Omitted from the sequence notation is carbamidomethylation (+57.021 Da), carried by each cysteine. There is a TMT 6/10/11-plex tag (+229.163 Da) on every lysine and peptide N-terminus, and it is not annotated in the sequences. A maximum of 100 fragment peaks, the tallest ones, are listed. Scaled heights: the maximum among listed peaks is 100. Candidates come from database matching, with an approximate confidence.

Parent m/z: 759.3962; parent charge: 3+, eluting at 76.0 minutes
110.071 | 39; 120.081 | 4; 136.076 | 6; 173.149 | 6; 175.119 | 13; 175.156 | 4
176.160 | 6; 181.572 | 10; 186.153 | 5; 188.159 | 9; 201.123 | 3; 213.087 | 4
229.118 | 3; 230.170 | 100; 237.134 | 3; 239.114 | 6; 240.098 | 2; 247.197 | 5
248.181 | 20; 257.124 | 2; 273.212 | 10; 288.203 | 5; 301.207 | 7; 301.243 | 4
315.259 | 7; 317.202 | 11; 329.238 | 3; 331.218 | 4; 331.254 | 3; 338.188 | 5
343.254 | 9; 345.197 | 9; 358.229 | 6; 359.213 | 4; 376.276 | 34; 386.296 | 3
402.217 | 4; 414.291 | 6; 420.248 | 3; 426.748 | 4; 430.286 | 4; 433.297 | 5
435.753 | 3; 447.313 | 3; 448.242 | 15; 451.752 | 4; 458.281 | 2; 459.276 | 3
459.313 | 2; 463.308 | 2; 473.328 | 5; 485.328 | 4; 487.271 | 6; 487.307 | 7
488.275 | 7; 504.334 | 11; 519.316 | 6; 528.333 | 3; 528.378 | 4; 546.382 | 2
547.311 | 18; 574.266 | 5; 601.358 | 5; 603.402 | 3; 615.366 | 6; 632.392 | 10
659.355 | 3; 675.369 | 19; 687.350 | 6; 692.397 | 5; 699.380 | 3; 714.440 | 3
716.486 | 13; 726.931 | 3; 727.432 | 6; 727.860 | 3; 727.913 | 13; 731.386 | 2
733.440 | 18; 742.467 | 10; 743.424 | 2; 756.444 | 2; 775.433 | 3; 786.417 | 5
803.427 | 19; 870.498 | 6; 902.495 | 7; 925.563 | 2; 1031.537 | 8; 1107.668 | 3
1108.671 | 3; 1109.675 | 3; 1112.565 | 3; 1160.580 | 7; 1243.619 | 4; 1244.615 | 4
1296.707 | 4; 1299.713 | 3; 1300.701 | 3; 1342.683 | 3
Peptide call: SMVQQVEEM(+15.99)VHTQQK
Chance of being right: 99%
PTMs: oxidation on M9
Chemical formula: C90[13C]8H164N24[15N]2O31S2
Error: -1.7 ppm
Backbone bonds with an ion: 13 of 14
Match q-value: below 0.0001
From protein: Palmdelphin (Palmd, Q9JHU2)
Location: 331-345
Order taken from the database: M9-V10
Peak assignments:
- 110.071: imm(H)
- 230.170: whole tag
- 317.202: b1
- 376.276: y1
- 420.248: a2
- 426.748: y5-H2O²⁺
- 435.753: y5²⁺
- 448.242: b2
- 487.307: y2-NH3
- 504.334: y2
- 519.316: a3
- 547.311: b3
- 615.366: y3-NH3
- 632.392: y3
- 675.369: b4
- 733.440: y4
- 775.433: a5
- 803.427: b5
- 870.498: y5
- 902.495: b6
- 1031.537: b7
- 1160.580: b8
- 1243.619: b9-CH4SO
- 1244.615: b9-CH4SO M+1
- 1342.683: b10-CH4SO

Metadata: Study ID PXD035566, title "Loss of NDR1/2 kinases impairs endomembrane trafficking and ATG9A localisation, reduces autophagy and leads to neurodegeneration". This sample is of Mus musculus origin. Conditions of this sample: strain: C57BL/6J background; material: hippocampus; time: postnatal day 20; extract: total proteome (phospho-enrichment flow-through), high-pH reversed-phase fraction; tmt mix: 5 control and 5 Ndr1/2 double knockout hippocampi; fraction: high-pH fraction 4. Digestion: trypsin. Data were collected with HCD fragmentation on Orbitrap Eclipse.